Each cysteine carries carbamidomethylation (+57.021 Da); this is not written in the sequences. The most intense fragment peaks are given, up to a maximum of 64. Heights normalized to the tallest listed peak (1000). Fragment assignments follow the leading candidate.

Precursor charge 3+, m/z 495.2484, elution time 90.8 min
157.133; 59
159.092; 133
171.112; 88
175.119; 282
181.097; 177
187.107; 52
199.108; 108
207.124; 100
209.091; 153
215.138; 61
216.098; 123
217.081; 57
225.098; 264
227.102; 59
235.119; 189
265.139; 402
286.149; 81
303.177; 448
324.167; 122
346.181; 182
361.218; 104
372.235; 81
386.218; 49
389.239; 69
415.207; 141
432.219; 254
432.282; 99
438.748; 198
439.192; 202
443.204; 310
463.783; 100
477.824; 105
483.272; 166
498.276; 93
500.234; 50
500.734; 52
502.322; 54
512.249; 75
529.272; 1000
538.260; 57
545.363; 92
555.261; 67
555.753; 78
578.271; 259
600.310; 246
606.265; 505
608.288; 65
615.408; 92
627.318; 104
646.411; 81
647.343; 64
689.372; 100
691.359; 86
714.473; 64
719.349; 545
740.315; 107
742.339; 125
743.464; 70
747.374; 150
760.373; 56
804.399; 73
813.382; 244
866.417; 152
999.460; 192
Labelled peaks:
| m/z | ion |
|---|---|
| 159.092 | Imm-W |
| 171.112 | b2 |
| 175.119 | y1 |
| 361.218 | y3 |
| 498.276 | y4 |
| 500.234 | y8²⁺ |
| 500.734 | y8²⁺+i |
| 555.261 | y9-H2O²⁺ |
| 555.753 | y9-NH3²⁺ |
| 627.318 | y5 |
| 742.339 | y6 |
| 813.382 | y7 |
| 999.460 | y8 |
Proposed peptide: LGVSQWADEHSVR (confidence 99%)
Modified residues: none
Monoisotopic mass: 1482.7215 Da
Error: +1.2 ppm
Intensity explained: 16%
Taxon: Pseudomonas aeruginosa
Observed mass: 1482.723 Da
Order not fixed by the main ion series: L1-G2, V3-Q5, S11-V12
Another precursor seems to contribute: SHVDVSDPTLTALK/3 at m/z 494.93, with b2 225.098, b3 324.167, y4 432.282, b4 439.192, b5 538.260, y5 545.363, y6 646.411, b7 740.315, y7 743.464

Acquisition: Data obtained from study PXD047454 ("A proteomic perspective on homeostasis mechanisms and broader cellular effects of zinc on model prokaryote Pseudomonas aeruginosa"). The analysed material came from Pseudomonas aeruginosa PAO1. The sample: material: cells; medium: M9 minimal medium; time: 16 h (mid-log phase). Proteins were cut into peptides with trypsin. Mass spectrometer: Q Exactive.